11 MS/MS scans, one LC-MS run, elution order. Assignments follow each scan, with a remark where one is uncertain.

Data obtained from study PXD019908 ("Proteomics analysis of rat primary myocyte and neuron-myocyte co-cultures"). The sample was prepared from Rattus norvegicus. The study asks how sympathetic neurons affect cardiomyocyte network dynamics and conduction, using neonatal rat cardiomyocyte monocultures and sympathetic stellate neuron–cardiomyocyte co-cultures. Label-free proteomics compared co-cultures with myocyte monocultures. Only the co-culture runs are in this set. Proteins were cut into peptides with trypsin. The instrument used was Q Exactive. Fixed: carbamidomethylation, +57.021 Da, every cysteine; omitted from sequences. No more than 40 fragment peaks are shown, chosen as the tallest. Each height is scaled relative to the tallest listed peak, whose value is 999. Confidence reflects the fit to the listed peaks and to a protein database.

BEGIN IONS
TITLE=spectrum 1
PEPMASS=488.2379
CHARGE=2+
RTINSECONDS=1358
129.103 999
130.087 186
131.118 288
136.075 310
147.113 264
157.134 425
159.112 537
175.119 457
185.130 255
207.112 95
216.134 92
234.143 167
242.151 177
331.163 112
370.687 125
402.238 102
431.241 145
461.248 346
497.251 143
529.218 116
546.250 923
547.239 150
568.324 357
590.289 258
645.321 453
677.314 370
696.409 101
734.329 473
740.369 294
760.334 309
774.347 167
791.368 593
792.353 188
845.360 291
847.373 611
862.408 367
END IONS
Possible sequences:
#1 KSDVPCGGR, probability 99%
Calculated mass: 974.4604 Da; Matched intensity: 27%; Cleavages seen: 5 of 8; Organism: Rattus norvegicus; Order not shown by the fragments: P5-G8
Marked peaks:
y5	546.250
y8	847.373
y1	175.119
y6	645.321
y7	760.334
y5-NH3	529.218
b3	331.163
b2	216.134

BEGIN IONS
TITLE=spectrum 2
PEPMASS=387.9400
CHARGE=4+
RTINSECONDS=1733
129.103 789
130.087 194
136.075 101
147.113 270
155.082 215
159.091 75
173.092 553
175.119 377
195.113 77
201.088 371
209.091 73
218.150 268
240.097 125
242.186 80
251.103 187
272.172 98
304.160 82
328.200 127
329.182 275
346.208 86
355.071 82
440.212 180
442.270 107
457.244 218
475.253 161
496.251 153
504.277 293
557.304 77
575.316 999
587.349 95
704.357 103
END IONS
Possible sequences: no peptide assigned

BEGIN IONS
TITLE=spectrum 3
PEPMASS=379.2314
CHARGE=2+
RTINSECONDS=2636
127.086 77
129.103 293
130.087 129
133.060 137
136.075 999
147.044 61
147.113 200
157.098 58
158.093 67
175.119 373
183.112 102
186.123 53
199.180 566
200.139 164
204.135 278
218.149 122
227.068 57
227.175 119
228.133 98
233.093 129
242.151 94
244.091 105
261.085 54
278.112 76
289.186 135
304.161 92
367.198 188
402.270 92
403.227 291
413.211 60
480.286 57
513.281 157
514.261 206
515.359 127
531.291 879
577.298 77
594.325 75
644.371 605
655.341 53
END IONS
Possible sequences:
#1 LLGADIR, probability 30%
#2 LLQAGGAK, probability 30%
#3 none of these, probability 40%
Marked peaks for the leading candidate:
y5	531.291
y6	644.371
a2	199.180
y1	175.119
y3	403.227
y5-NH3	514.261
y5-H2O	513.281
b2	227.175
internal GAD	244.091
internal LGA	242.151
y1-NH3	158.093

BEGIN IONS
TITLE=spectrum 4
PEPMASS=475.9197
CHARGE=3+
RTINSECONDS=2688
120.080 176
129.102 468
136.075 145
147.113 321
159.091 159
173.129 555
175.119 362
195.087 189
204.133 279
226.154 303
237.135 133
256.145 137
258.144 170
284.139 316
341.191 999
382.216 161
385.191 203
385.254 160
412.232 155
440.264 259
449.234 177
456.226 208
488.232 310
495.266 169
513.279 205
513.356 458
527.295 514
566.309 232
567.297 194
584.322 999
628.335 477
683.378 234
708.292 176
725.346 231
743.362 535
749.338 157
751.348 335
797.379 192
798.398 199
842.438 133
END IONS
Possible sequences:
#1 KPWTAVDTSVHGK, probability 99%
Calculated mass: 1424.7412 Da; Matched intensity: 67%; Cleavages seen: 11 of 12; Organism: Rattus norvegicus; Order not shown by the fragments: K1-P2
Marked peaks:
y3	341.191
b5	584.322
y7	743.362
y5	527.295
y6	628.335
y1-H2O	129.102
y1	147.113
internal PW	284.139
b2	226.154
y2	204.133
y4	440.264
b6	683.378
b5-H2O	566.309
y7-H2O	725.346
b4	513.279
b7	798.398
b5-NH3	567.297
internal HG	195.087
b4-H2O	495.266
Imm-W	159.091
b3	412.232
internal PW-CO	256.145
y8	842.438
internal VH	237.135

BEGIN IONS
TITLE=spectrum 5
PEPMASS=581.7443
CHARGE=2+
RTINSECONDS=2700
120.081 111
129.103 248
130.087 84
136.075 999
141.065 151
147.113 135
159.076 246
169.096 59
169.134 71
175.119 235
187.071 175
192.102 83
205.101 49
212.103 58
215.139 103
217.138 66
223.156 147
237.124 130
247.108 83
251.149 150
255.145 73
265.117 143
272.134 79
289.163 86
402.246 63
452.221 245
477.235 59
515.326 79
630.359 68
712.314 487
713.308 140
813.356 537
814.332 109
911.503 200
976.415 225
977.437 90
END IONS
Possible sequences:
#1 GEYTMEYNR, probability 99%
Calculated mass: 1161.4761 Da; Matched intensity: 61%; Cleavages seen: 6 of 8; Organism: Rattus norvegicus; Order not shown by the fragments: G1-E2, M5-E6
Marked peaks:
Imm-Y	136.075
y6	813.356
y5	712.314
a2	159.076
y3	452.221
y1	175.119
y7	976.415
b2	187.071
internal YT	265.117
internal YT-CO	237.124
y2	289.163
internal YT-H2O	247.108
y2-NH3	272.134

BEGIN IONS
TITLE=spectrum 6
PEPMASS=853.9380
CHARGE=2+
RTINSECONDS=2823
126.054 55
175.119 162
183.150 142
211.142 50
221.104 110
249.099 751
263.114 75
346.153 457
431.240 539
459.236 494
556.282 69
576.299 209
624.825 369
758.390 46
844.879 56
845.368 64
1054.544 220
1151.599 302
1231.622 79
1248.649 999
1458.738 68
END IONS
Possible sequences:
#1 (pyro)-QHPLPPPAQNQNQVR, probability 99%
Calculated mass: 1705.8649 Da; Matched intensity: 94%; Cleavages seen: 7 of 14; Organism: Rattus norvegicus; Order not shown by the fragments: Q1-H2, P7-Q9, N10-V14
Marked peaks:
y11	1248.649
b2	249.099
a4	431.240
b4	459.236
b3	346.153
y11 2+	624.825
y10	1151.599
y9	1054.544
y10 2+	576.299
y1	175.119
internal PL-CO	183.150
a2	221.104
y11-NH3	1231.622
b5	556.282
internal PL	211.142
y6	758.390

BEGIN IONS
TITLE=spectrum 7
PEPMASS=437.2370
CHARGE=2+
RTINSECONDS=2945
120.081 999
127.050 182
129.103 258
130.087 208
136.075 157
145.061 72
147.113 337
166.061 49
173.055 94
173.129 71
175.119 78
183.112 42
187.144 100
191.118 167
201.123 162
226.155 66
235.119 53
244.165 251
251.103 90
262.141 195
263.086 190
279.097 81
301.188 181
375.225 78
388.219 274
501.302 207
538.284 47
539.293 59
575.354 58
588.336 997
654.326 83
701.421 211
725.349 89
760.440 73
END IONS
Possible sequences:
#1 GDISLSGPK, probability 99%
Calculated mass: 872.4603 Da; Matched intensity: 55%; Cleavages seen: 7 of 8; Organism: Rattus norvegicus; Order not shown by the fragments: G1-D2
Marked peaks:
y6	588.336
y1	147.113
y4	388.219
y1-H2O	129.103
y2	244.165
y7	701.421
y1-NH3	130.087
y5	501.302
y3	301.188
internal IS	201.123
b2	173.055
a2	145.061
internal IS-CO	173.129
y2-H2O	226.155
internal IS-H2O	183.112

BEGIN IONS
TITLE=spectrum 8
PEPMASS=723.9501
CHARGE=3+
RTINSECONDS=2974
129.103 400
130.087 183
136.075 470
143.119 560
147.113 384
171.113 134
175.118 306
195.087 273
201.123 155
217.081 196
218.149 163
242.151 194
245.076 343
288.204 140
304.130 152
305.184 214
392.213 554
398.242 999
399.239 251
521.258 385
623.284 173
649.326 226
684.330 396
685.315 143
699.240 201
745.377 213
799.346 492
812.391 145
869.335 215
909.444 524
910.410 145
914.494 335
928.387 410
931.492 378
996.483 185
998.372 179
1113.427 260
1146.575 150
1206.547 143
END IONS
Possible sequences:
#1 GLGEHEMDEDEEDYESSAK, probability 99%
Calculated mass: 2168.8328 Da; Matched intensity: 55%; Cleavages seen: 13 of 18; Order not shown by the fragments: G1-L2, G3-E6, M7-D8
Marked peaks:
a2	143.119
y4	392.213
y7	799.346
Imm-Y	136.075
y8	928.387
y1-H2O	129.103
y6	684.330
y5	521.258
y1	147.113
internal DE	245.076
b10	1113.427
b8	869.335
y3	305.184
internal ES	217.081
y1-NH3	130.087
b9	998.372
b6	623.284
y2	218.149
y2-NH3	201.123
b2	171.113

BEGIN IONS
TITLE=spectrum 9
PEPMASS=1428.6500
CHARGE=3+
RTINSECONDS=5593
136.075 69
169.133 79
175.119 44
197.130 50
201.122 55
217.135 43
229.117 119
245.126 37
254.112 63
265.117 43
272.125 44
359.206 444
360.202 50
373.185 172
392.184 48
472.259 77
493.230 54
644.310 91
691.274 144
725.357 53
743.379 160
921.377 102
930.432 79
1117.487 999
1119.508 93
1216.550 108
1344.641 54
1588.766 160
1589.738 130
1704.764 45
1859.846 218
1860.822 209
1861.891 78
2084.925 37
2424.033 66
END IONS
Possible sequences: no reliable match

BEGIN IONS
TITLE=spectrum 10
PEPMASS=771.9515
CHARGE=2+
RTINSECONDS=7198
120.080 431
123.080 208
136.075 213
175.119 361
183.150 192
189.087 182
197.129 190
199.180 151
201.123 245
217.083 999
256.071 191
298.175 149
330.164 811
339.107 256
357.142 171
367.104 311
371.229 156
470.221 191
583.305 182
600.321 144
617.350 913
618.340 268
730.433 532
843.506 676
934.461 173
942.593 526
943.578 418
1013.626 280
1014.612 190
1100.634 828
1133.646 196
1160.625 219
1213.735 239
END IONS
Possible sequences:
#1 SEILSAVLIPLTMR, probability 99%
Calculated mass: 1541.8851 Da; Matched intensity: 63%; Cleavages seen: 9 of 13; Organism: Rattus norvegicus; Order not shown by the fragments: S1-E2, P10-M13
Marked peaks:
b2	217.083
y5	617.350
y10	1100.634
b3	330.164
y7	843.506
y6	730.433
y8	942.593
y1	175.119
y9	1013.626
internal LS	201.123
y11	1213.735
a2	189.087
b6-H2O	583.305
internal LSAV	371.229
y5-NH3	600.321

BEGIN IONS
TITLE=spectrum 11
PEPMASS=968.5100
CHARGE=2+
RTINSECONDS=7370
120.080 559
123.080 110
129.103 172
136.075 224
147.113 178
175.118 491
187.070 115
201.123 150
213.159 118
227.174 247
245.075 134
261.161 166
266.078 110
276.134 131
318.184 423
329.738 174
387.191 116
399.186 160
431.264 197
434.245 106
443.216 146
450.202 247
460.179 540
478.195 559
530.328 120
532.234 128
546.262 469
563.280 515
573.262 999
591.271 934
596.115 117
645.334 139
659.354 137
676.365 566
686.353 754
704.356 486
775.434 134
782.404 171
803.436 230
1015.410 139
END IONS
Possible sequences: no reliable match